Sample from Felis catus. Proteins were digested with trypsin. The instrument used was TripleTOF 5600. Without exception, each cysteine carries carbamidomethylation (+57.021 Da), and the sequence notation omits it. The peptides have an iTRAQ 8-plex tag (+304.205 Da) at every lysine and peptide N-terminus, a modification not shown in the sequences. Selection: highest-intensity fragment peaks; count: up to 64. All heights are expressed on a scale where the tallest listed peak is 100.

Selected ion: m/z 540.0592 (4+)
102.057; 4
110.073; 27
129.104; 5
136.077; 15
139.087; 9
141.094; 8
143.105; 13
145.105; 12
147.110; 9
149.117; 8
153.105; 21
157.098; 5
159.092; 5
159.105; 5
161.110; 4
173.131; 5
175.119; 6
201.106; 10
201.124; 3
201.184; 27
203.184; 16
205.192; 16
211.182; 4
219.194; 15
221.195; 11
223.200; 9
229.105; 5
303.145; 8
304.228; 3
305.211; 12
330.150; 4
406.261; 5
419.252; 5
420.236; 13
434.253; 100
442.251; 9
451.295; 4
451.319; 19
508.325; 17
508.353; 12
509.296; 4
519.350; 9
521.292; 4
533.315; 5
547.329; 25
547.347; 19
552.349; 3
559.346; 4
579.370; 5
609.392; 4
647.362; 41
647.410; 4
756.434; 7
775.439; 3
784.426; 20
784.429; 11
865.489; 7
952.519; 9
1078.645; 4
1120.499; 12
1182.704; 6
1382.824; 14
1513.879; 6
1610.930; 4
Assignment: EIPMTVYRPTITK (90%)
Modified residues: only the fixed ones
Chemical formula: C84[13C]14H165N23[15N]2O26S
Theoretical neutral mass: 2156.2489 Da
Precursor mass error: -19.1 ppm
Intensity explained: 31%
From protein: Periostin (POSTN, A0ABI7ZMF8)
Protein's organism: Felis catus
Neutral mass: 2156.208 Da
Residues whose order the peaks leave open: T5-V6, Y7-T12
Labelled peaks: 434.253 = b1, 547.347 = b2, 451.319 = y1, 136.077 = imm. Y, 1382.824 = y9, 305.211 = whole tag, 519.350 = a2, 1513.879 = y10, 1182.704 = y7, 406.261 = a1, 102.057 = imm. E, 330.150 = internal PMT, 1610.930 = y11, 775.439 = b4